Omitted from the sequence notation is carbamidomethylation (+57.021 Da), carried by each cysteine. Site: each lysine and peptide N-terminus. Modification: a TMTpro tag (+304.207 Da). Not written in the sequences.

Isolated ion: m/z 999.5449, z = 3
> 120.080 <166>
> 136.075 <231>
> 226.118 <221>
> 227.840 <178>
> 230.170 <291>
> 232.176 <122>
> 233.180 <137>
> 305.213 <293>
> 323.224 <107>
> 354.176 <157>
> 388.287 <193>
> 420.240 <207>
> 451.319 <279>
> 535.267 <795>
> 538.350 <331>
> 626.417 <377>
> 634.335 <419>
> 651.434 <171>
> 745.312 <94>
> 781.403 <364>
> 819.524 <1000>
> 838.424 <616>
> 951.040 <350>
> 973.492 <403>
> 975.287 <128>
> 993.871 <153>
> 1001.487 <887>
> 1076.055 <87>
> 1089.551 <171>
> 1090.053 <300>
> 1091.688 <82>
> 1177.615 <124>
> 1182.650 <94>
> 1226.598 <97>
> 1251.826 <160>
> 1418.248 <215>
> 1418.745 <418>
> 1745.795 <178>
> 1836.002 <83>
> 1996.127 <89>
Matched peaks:
y5+	819.524
b6+	1001.487
b2+	535.267
b5+	838.424
b3+	634.335
a6+	973.492
y6++	626.417
b4+	781.403
y2+	538.350
b13++ iso1	1090.053
whole tag	305.213
y1+	451.319
Y immonium	136.075
PQ internal	226.118
b1+	420.240
b12+	1745.795
b13++	1089.551
y3+	651.434
F immonium	120.080
y6+	1251.826
PQQ internal	354.176
precursor-NH3+++	993.871
b8+	1226.598
PQQFED internal	745.312
y12+	1996.127
Best hit: DDVFGYPQQFEDKPALSK
Estimated confidence: 99%
Elemental formula: C119[13C]21H213N25[15N]6O40; Calculated monoisotopic mass: 2995.6113 Da; Matched intensity: 76%; Bonds covered: 12 of 17; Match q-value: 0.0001; Organism: Homo sapiens; Precursor neutral mass: 2995.613 Da; Residues whose order the peaks leave open: P7-Q8, Q9-D12, P14-A15

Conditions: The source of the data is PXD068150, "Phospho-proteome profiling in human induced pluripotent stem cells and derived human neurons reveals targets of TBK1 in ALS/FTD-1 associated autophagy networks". The sample under study is from Homo sapiens. Conditions of this sample: method: TMTpro 18-plex, Orbitrap HCD MS2. Digestion protease: trypsin. Fragmentation type: HCD.